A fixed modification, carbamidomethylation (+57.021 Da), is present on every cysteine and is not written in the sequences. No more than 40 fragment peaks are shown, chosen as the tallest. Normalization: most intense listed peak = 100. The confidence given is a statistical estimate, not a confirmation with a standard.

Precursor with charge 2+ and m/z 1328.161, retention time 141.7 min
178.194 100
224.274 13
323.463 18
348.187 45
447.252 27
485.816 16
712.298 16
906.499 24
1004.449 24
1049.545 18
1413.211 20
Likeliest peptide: AWNGGFSGNLEGEGFILGGVFVVGSGK
Assignment confidence: low
Fragment ions:
* 348.19 = y4
* 447.25 = y5
* 906.50 = y10
* 1004.45 = b10

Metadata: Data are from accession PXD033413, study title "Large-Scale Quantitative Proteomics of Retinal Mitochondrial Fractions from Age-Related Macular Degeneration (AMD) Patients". Derived from Homo sapiens. Experimental condition: material: retinal pigment epithelium, organelle-enriched fraction; clinical group: no AMD (Minnesota Grading System stage 1). The enzyme used for digestion was trypsin. MS/MS acquired on Orbitrap Fusion Lumos.